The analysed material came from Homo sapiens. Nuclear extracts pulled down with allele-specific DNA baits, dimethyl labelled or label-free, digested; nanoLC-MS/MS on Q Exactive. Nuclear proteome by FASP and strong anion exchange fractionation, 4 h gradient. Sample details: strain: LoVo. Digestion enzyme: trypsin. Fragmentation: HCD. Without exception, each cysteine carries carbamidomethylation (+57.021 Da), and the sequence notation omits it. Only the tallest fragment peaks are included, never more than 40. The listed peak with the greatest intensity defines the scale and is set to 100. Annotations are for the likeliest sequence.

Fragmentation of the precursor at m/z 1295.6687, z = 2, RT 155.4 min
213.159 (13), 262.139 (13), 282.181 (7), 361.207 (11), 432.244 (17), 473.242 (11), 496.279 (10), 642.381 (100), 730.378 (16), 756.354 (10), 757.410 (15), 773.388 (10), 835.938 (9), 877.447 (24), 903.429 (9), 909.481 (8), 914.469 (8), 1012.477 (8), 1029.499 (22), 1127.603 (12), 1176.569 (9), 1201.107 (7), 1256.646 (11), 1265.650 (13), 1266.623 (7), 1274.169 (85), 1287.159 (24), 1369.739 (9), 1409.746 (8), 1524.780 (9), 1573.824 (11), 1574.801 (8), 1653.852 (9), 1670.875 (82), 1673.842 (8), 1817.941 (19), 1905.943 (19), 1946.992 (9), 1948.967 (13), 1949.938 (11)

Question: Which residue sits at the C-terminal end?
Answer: Lysine, written K.

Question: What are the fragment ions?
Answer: y6 = 642.381 | y15 = 1670.875 | precursor-NH3²⁺ = 1287.159 | y16 = 1817.941 | y4 = 432.244 | y7 = 757.410 | y2 = 262.139 | b16 = 1948.967 | y10 = 1127.603 | y3 = 361.207 | y11 = 1256.646 | y14 = 1573.824 | b6-NH3 = 756.354 | int. PLAVD = 496.279 | b6 = 773.388 | b7-NH3 = 903.429 | y15-NH3 = 1653.852 | y17 = 1946.992 | y15²⁺ = 835.938 | y12 = 1369.739 | y16²⁺ = 909.481 | int. PLA = 282.181

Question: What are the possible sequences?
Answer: (+43.01)-VLMEKEFPGFLENQKDPLAVDK (0.95)

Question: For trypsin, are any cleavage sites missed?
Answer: Uncut after K5 and K15; total 2.